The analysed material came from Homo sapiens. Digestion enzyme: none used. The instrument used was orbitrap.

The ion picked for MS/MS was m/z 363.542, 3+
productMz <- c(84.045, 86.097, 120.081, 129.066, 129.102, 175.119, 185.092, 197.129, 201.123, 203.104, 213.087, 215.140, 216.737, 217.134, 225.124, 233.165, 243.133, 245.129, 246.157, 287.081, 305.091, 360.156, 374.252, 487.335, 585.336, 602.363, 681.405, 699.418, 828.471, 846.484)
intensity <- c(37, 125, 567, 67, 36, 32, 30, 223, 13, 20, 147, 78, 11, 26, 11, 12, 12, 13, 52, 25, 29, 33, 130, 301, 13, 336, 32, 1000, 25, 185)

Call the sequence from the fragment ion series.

The precursor's neutral mass is 1087.604 Da, given m/z 363.542 and charge 3+.

y ions, from the C-terminus, starting at water plus a proton (19.018):
y1 175.119: +156.101 = R
y2 246.157: +71.038 = A
y3 374.252: +128.095 = K
y4 487.335: +113.083 = L/I
y5 602.363: +115.028 = D
y6 699.418: +97.055 = P
y7 846.484: +147.066 = F
What is left from the last y ion to MH+: 242.13 = a gap that fits E + L/I, or K + N (order open)

Together the steps give [242.13]FPDLKAR, with each open stretch written as its mass. Each L may be isoleucine.

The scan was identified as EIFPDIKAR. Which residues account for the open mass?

242.13 Da is EI, whose residues add up to 242.127.
Total: 1087.603 Da calculated, 1087.604 Da from the precursor.

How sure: high
Annotation: 699.418 [y6], 120.081 [imm F], 602.363 [y5], 487.335 [y4], 846.484 [y7], 213.087 [internal PD], 374.252 [y3], 86.097 [imm L/I], 215.140 [a2], 246.157 [y2], 84.045 [imm E-H2O], 360.156 [internal FPD], 175.119 [y1], 681.405 [y6-H2O], 185.092 [internal PD-CO], 217.134 [internal FP-CO], 828.471 [y7-H2O], 245.129 [internal FP], 585.336 [y5-NH3], 243.133 [b2], 225.124 [b2-H2O]